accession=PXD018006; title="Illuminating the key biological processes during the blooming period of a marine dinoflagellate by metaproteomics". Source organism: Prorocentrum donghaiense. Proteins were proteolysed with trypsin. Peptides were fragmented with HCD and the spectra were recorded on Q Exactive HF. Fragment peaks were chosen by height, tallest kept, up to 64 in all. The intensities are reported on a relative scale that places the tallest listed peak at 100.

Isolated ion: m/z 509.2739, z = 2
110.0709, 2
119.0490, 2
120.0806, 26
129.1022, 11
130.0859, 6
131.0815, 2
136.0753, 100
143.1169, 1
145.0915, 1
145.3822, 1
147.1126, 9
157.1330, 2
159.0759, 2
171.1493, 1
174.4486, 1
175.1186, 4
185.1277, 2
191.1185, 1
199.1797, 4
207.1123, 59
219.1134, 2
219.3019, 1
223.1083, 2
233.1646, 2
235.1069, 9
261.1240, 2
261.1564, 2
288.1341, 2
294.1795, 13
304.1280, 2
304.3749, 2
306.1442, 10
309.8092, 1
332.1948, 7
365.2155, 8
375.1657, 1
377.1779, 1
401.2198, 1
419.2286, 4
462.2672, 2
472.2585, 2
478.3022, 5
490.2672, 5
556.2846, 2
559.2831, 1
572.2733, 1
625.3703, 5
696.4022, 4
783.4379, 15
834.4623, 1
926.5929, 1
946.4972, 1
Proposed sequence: AYSAFLAFK
P(correct): 99%
Modifications: none
Monoisotopic mass: 1016.5331 Da
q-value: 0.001
Source protein: Peridinin-chlorophyll a-binding protein (PCP, A0A2U8YM09)
Residues: 188-196
Precursor neutral mass: 1016.533 Da
Order not shown by the fragments: none
Fragment matches: 136.0753 immonium Y | 207.1123 a2 | 120.0806 immonium F | 783.4379 y7 | 294.1795 y2 | 129.1022 y1-H2O | 306.1442 SAF internal | 147.1126 y1 | 235.1069 b2 | 365.2155 y3 | 332.1948 AFL internal | 130.0859 y1-NH3 | 478.3022 y4 | 625.3703 y5 | 696.4022 y6 | 419.2286 SAFL internal | 157.1330 LA-CO internal | 304.1280 b3-H2O | 261.1564 FL internal | 131.0815 SA-CO internal | 219.1134 AF internal | 288.1341 SAF-H2O internal | 185.1277 LA internal | 233.1646 FL-CO internal | 159.0759 SA internal | 191.1185 AF-CO internal | 946.4972 y8 | 375.1657 b4-H2O